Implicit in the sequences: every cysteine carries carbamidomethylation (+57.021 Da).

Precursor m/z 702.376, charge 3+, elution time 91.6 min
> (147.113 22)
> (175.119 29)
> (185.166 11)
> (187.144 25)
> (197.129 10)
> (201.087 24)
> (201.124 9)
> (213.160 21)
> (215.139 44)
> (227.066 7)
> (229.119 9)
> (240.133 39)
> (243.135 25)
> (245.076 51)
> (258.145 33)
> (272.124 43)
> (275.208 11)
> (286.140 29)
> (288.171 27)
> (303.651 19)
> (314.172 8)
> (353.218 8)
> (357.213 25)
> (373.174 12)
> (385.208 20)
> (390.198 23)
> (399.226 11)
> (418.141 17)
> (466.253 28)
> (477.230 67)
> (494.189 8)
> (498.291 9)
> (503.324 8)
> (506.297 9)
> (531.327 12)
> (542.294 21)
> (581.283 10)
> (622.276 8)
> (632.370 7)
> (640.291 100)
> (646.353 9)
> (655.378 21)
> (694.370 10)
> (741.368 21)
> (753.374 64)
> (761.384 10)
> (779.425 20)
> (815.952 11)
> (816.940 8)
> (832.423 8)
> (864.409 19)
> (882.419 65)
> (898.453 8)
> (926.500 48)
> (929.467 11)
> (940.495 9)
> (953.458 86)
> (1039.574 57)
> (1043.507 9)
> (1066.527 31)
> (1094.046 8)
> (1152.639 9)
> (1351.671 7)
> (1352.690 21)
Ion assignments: y1 +K 147.113 | y3 +NE 390.198 | y4 +S 477.230 | y5 +Y 640.291 | y6 +I 753.374 | y7 +E 882.419 | y8 +A 953.458 | y9 +L 1066.527 | y12 +GDL 1351.671 | b3 +VGD 272.124 | b4 +L 385.208 | b5 +I 498.291 | b9 926.500 | b10 +L 1039.574 | y2-18 258.145 | y3-17 373.174 | y5-18 622.276 | y7-18 864.409 | a4 357.213 | int. AE 201.087 | int. DL-28 201.124 | int. EI-28 215.139 | int. DL 229.119 | int. EI 243.135 | int. GDL 286.140 | int. LAE 314.172 | int. GDLI 399.226 | int. YSNE 494.189
Assignment: VGDLIQKGDLLAEIYSNEK
Assignment confidence: firm
Calculated mass: 2104.1052 Da
Backbone bonds with an ion: 13 of 18
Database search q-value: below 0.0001
Protein match: Pyrimidine-nucleoside phosphorylase (IGS65_002650, A0AAX1K3S3)
Residues: 377-395
Organism: Streptococcus mutans
Observed mass: 2104.106 Da
Stretches of unproven order: V1-D3, Q6-K7, G8-D9, N17-E18

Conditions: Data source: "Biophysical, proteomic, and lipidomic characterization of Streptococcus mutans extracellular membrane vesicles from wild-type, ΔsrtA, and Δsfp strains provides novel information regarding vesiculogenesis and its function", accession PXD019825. Species: Streptococcus mutans serotype C. Sample details: material: cytoplasmic membrane; medium: Terleckyj defined medium; genotype: srtA deletion. The digest was prepared with trypsin. The spectra were recorded on Q Exactive HF.